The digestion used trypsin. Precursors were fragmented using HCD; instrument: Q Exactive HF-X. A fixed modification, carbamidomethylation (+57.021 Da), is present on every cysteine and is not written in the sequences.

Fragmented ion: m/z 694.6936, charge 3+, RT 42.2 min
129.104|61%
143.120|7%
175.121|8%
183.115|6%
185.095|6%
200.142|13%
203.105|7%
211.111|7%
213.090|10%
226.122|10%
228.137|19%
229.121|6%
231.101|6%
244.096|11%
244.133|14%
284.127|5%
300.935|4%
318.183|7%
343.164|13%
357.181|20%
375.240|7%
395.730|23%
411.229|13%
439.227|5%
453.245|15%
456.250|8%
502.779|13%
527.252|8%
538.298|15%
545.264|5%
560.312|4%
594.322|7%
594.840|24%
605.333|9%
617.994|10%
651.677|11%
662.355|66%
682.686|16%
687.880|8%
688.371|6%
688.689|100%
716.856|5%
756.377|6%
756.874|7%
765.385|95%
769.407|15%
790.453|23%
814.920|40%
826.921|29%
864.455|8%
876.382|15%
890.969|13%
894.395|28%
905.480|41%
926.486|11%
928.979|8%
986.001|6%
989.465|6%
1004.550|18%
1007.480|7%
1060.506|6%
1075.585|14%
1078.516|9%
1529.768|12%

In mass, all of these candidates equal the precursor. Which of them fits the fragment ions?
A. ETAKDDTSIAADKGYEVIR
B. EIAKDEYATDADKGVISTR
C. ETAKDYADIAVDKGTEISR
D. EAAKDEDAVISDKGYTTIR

The peptide is ETAKDYADIAVDKGTEISR (C). b and y ions with a match: 7 for A, 1 for B, 22 for C and 2 for D.

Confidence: very strong, 99%
Annotated peaks:
688.689 → precursor-H2O 3+
662.355 → y6
905.480 → y8
826.921 → y15 2+
894.395 → b8
594.840 → y11 2+
790.453 → y7
395.730 → y7 2+
1004.550 → y9
538.298 → y10 2+
769.407 → y14 2+
876.382 → b8-H2O
453.245 → y8 2+
1075.585 → y10
244.133 → y4-NH3 2+
200.142 → int AK
502.779 → y9 2+
890.969 → y16 2+
651.677 → y18 3+
926.486 → y17 2+
213.090 → b2-H2O
617.994 → y17 3+
1078.516 → b10
605.333 → y5
175.121 → y1
687.880 → y13 2+
527.252 → b5-H2O
1007.480 → b9
375.240 → y3
203.105 → a2
231.101 → b2
229.121 → int DI
1060.506 → b10-H2O
989.465 → b9-H2O
284.127 → b3-H2O
545.264 → b5
Apparently also in the isolation window: INEVVPSDEADKNILENGK, charge 3, m/z 695.37; its peaks: b2 228.137, y3 318.183, b3 357.181, b4 456.250, y5 560.312, y14 1529.768